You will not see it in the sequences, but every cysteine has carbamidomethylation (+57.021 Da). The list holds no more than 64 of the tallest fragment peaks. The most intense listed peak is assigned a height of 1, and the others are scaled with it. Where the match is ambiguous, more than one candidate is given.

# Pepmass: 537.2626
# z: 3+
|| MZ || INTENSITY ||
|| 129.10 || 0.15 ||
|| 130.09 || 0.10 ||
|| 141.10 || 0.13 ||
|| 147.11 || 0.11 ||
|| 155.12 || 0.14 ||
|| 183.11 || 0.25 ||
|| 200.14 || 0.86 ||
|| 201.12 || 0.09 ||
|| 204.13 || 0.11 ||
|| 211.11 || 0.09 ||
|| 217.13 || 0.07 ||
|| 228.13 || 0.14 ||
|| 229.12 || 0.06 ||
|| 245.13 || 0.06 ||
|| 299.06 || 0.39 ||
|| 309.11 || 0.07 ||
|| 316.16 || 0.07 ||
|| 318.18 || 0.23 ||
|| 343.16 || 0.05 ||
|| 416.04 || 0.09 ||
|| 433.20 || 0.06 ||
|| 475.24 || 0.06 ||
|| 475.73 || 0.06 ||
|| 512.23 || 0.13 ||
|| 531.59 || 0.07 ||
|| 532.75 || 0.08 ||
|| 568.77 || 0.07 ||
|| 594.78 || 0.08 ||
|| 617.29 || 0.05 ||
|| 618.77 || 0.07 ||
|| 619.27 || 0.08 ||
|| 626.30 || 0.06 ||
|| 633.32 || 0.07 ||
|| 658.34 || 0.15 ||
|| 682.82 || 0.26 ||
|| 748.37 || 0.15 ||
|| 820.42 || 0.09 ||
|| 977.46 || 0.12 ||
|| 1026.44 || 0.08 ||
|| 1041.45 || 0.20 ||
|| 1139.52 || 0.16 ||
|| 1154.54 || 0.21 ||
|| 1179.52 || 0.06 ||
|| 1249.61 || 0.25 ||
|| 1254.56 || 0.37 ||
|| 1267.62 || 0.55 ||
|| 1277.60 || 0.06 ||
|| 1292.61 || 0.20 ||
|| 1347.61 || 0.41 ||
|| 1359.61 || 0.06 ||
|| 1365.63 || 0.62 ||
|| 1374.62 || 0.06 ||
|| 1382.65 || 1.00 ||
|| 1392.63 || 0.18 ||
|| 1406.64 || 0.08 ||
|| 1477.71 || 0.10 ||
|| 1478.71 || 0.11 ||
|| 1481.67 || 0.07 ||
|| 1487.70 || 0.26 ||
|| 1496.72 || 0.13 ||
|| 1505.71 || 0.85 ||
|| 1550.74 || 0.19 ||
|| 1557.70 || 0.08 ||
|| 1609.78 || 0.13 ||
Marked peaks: y1 147.11, y2 204.13, y3 318.18, y4 433.20, y6 633.32, y10 1041.45, y11 1154.54, y12 1267.62, y13 1382.65, y14^2 748.37, b2 228.13, b3 343.16, b9 977.46, b12 1292.61, b13 1406.64, y1-18 129.10, y1-17 130.09, y11-18^2 568.77, y12-18 1249.61, y13-17 1365.63, y13-18^2 682.82, y14-18 1477.71, y14-17 1478.71, b2-17 211.11, a2 200.14, precursor-17^3 531.59, precursor 1609.78, int SL-18 183.11, int SL 201.12, int LD 229.12
Candidate peptides:
* NLDLLAAVESLDNGK and a calcium ion in place of two protons (+37.947 Da), position not fixed by the fragments	fairly confident
Source protein: Aldehyde dehydrogenase (BJF96_g7982, A0A2J8BVM0); Protein positions: 95-109; Species: Verticillium dahliae; Measured neutral mass: 1608.766 Da

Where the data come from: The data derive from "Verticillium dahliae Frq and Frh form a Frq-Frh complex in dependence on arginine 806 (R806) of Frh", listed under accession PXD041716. The origin of the sample is Verticillium dahliae JR2. Sample conditions: strain: JR2; material: mycelium; medium: simulated xylem medium; time: 2 days; extract: GFP pull-down eluate. Cleavage enzyme: trypsin. Measurements were performed with Q Exactive HF as the instrument. Charge deconvolution was applied to those fragments whose charge was readable.